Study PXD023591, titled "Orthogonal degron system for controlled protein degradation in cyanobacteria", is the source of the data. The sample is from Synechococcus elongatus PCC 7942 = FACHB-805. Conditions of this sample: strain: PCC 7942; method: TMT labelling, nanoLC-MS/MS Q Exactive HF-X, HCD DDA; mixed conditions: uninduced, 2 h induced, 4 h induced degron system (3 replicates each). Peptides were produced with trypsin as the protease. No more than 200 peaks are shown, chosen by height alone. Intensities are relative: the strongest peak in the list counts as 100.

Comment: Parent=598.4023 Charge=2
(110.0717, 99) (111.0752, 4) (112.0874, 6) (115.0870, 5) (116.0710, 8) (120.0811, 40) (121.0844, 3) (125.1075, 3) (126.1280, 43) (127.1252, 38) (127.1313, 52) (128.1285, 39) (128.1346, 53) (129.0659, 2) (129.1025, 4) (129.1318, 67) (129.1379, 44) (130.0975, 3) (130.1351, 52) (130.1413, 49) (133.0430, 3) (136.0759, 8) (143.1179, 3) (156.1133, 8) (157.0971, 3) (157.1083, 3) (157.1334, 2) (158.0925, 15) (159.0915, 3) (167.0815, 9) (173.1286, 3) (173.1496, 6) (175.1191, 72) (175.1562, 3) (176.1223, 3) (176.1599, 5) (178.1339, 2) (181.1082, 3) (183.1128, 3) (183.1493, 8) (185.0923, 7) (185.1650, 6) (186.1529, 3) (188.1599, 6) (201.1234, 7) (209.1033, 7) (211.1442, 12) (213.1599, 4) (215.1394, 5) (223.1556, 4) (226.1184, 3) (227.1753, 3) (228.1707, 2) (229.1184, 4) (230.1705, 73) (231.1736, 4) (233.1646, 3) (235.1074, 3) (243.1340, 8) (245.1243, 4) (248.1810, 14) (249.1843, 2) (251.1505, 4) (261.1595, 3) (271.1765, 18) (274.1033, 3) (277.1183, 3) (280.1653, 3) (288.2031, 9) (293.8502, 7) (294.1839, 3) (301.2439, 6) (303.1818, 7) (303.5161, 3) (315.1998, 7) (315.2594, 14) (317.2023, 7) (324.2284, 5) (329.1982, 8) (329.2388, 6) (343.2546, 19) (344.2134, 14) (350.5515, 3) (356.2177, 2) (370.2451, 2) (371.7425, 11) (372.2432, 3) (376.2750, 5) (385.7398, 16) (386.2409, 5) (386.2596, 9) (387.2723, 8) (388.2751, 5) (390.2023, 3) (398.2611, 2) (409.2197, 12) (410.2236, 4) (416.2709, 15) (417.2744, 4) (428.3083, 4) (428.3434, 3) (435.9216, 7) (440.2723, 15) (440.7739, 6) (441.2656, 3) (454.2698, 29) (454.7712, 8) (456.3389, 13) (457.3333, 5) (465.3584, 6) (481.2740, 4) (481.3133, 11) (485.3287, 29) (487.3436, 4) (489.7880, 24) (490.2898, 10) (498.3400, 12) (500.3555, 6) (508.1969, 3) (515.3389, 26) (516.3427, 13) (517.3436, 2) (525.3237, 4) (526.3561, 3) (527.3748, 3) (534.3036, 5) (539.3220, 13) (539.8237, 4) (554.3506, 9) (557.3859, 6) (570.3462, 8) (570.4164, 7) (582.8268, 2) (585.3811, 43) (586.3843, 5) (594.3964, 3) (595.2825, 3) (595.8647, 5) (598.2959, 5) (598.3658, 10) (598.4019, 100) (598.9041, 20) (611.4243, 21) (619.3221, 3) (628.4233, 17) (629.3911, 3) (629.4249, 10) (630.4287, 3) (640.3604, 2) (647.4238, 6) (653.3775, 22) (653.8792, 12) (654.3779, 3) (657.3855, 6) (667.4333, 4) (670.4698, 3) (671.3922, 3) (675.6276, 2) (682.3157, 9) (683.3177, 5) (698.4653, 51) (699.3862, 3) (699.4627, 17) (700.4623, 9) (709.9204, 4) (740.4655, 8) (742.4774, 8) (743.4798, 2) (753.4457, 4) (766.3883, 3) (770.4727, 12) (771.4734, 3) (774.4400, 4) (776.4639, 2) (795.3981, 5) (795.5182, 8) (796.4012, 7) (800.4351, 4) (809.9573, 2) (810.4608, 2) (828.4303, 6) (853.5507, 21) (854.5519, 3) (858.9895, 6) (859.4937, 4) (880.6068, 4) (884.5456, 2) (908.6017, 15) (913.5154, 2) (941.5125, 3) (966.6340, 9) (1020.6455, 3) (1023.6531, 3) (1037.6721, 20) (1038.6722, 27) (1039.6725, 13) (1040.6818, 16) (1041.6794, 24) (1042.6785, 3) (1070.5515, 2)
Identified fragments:
ion	m/z
y1	175.1191
y2	288.2031
y4	498.3400
y5	611.4243
y6	740.4655
y7	853.5507
b1	343.2546
b2	456.3389
b3	585.3811
b4	698.4653
b5	795.5182
b6	908.6017
y1-H2O	157.1083
y1-NH3	158.0925
y2-NH3	271.1765
y4-NH3	481.3133
y5-NH3	594.3964
a1	315.2594
a2	428.3434
a3	557.3859
a4	670.4698
a6	880.6068
prec²⁺	598.4019
int. LPI	324.2284
int. LEL	356.2177
imm. R-NH3	112.0874
tag ion	230.1705
tag reporter	126.1280
tag reporter	127.1252
tag reporter	127.1313
tag reporter	128.1285
tag reporter	128.1346
tag reporter	129.1318
tag reporter	129.1379
tag reporter	130.1351
tag reporter	130.1413
y1 M+1	176.1223
tag ion M+1	231.1736
b3 M+1	586.3843
prec²⁺ M+1	598.9041
y7 M+1	854.5519
Match: (tmt)-LLELPIIR
Confidence: near certain, 99%
Close rivals: none close
Molecular formula: C54[13C]4H103N12[15N]O13; Monoisotopic mass: 1194.7903 Da; Error: -0.2 ppm; Cleavages seen: 7 of 7; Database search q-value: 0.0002; Protein match: EcsC family protein (Synpcc7942_1117, Q31P72); Order not fixed by the main ion series: none
Another precursor seems to contribute: (tmt)-SVVIAPSILSADFSR (3+), giving y3 409.2197, b2 416.2709, b3 515.3389, y5 595.2825, b4 628.4233, y6 682.3157, b5 699.4627, y7 795.3981